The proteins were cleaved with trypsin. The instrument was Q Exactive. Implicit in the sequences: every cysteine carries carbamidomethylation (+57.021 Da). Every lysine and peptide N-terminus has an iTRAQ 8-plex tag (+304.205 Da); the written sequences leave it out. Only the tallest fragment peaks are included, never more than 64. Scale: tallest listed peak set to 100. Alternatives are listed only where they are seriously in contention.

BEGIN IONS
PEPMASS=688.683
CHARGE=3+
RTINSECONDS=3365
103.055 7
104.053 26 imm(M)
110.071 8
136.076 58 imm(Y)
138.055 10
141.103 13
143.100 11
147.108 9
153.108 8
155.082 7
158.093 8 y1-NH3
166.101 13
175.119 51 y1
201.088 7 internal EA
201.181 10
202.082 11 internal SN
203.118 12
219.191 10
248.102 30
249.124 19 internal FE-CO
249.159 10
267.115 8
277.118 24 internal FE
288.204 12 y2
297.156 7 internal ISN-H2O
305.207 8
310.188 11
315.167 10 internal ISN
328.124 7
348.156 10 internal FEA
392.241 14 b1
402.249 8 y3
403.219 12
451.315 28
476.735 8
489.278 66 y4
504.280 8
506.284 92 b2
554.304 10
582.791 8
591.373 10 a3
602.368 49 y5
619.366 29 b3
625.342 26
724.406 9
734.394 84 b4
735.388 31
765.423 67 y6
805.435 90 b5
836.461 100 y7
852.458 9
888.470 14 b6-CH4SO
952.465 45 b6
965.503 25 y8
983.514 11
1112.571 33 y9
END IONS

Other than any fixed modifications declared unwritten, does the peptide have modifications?
Yes (oxidation on M6).

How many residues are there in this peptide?
Peptide length = 15 residues.

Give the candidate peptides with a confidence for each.
SNIDAM[Oxidation]FEAYISNLR (confidence 0.99)

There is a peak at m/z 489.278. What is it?
m/z: 489.278 | Ion: y4 | Description: the last 4 residues (SNLR), charge 1+

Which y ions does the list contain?
y1, y2, y3, y4, y5, y6, y7, y8 and y9.